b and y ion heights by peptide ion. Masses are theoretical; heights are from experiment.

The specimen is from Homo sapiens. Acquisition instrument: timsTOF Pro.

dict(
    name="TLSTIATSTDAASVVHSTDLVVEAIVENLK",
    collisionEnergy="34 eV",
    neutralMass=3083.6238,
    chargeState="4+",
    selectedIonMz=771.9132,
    msms=[(374.240, 58, "y3"), (403.219, 55, "b4"), (503.282, 100, "y4"), (507.795, 70, "y9²⁺"), (516.303, 69, "b5"), (602.351, 28, "y5"), (671.385, 37, "y12²⁺"), (715.435, 97, "y6"), (786.472, 39, "y7"), (915.515, 55, "y8"), (929.955, 62, "b19²⁺"), (986.497, 94, "b20²⁺"), (991.494, 25, "b10"), (1014.583, 40, "y9"), (1036.031, 59, "b21²⁺")]
)

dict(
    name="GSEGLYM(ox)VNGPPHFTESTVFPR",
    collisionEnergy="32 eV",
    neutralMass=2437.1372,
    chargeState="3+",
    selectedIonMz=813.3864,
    msms=[(331.125, 43, "b4"), (419.240, 29, "y3"), (444.209, 36, "b5"), (518.309, 19, "y4"), (607.272, 32, "b6"), (610.807, 100, "y10²⁺"), (659.333, 65, "y11²⁺"), (706.388, 12, "y6"), (707.859, 42, "y12²⁺"), (736.370, 60, "y13²⁺"), (751.840, 43, "b14²⁺"), (754.308, 35, "b7"), (793.392, 41, "y14²⁺"), (835.431, 21, "y7"), (842.926, 88, "y15²⁺"), (853.376, 21, "b8"), (866.885, 47, "b16²⁺"), (916.443, 27, "y16²⁺"), (967.419, 37, "b9"), (997.975, 35, "y17²⁺"), (1024.440, 39, "b10"), (1054.517, 57, "y18²⁺"), (1083.028, 25, "y19²⁺"), (1083.994, 71, "b20²⁺"), (1220.606, 25, "y10")]
)

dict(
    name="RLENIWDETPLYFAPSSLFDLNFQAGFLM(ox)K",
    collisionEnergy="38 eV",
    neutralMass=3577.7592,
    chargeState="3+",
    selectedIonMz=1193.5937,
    msms=[(407.232, 100, "y3"), (554.301, 86, "y4"), (626.362, 41, "b5"), (682.359, 46, "y6"), (684.351, 27, "b11²⁺"), (723.858, 62, "y12²⁺"), (765.883, 75, "b12²⁺"), (810.418, 26, "y7"), (874.936, 65, "b14²⁺"), (915.958, 32, "y16²⁺"), (957.486, 46, "y8"), (1106.543, 55, "y19²⁺"), (1157.559, 46, "b9"), (1446.709, 41, "y12")]
)

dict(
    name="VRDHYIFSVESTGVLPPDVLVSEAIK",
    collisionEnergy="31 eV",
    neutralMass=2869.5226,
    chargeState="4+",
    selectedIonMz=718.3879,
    msms=[(508.263, 29, "b4"), (535.808, 37, "y10²⁺"), (559.293, 21, "b9²⁺"), (584.335, 100, "y11²⁺"), (623.814, 16, "b10²⁺"), (640.877, 9, "y12²⁺"), (646.377, 15, "y6"), (667.330, 18, "b11²⁺"), (671.326, 14, "b5"), (746.365, 29, "b13²⁺"), (759.461, 22, "y7"), (784.410, 32, "b6"), (795.899, 28, "b14²⁺"), (852.441, 19, "b15²⁺"), (931.478, 11, "b7"), (973.556, 11, "y9"), (1056.542, 13, "b19²⁺"), (1070.609, 5, "y10"), (1117.579, 13, "b9"), (1167.662, 23, "y11")]
)

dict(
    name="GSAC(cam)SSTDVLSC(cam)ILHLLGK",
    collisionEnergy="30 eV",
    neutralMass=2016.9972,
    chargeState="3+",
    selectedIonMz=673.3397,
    msms=[(376.129, 84, "b4"), (430.302, 66, "y4"), (463.161, 62, "b5"), (550.193, 44, "b6"), (567.361, 73, "y5"), (626.876, 100, "y11²⁺"), (680.445, 88, "y6"), (734.913, 55, "y13²⁺"), (766.267, 36, "b8"), (778.429, 81, "y14²⁺"), (821.945, 88, "y15²⁺"), (865.336, 69, "b9"), (901.961, 87, "y16²⁺"), (937.479, 65, "y17²⁺"), (953.560, 62, "y8"), (978.420, 38, "b10"), (1040.592, 43, "y9"), (1252.745, 40, "y11")]
)

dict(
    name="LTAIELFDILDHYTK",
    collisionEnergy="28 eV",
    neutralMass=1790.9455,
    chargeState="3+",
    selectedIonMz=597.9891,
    msms=[(248.160, 69, "y2"), (286.176, 59, "b3"), (411.224, 85, "y3"), (502.756, 100, "y8²⁺"), (576.290, 54, "y9²⁺"), (632.832, 76, "y10²⁺"), (663.310, 41, "y5"), (697.354, 53, "y11²⁺"), (753.896, 79, "y12²⁺"), (776.394, 73, "y6"), (789.414, 69, "y13²⁺"), (839.938, 36, "y14²⁺"), (889.478, 35, "y7"), (903.482, 67, "b8"), (1004.505, 45, "y8"), (1151.573, 48, "y9"), (1264.657, 50, "y10")]
)

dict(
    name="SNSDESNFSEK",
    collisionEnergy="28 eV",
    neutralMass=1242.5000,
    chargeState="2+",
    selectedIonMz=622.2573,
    msms=[(510.256, 39, "y4"), (624.299, 100, "y5"), (840.373, 42, "y7"), (955.400, 36, "y8"), (1042.432, 42, "y9")]
)

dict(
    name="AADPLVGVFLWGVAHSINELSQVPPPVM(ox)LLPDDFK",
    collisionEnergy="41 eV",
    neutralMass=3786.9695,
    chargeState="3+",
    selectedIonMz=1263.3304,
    msms=[(567.314, 39, "b6"), (621.288, 100, "y5"), (624.335, 71, "b7"), (692.863, 100, "y12²⁺"), (742.397, 12, "y13²⁺"), (1153.102, 27, "b22²⁺"), (1202.637, 40, "b23²⁺")]
)

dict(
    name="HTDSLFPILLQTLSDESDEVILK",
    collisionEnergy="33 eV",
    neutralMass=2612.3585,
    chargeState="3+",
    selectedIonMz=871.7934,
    msms=[(260.197, 100, "y2"), (373.281, 57, "y3"), (472.349, 48, "y4"), (512.777, 86, "b9²⁺"), (554.257, 54, "b5"), (569.319, 57, "b10²⁺"), (674.846, 77, "y12²⁺"), (683.872, 80, "b12²⁺"), (701.325, 34, "b6"), (716.419, 31, "y6"), (740.414, 80, "b13²⁺"), (798.378, 63, "b7"), (803.451, 77, "y7"), (911.462, 18, "b8"), (932.494, 54, "y8"), (1024.546, 64, "b9"), (1047.520, 27, "y9"), (1071.516, 38, "b19²⁺"), (1134.552, 45, "y10"), (1137.630, 24, "b10"), (1247.637, 45, "y11"), (1265.689, 31, "b11")]
)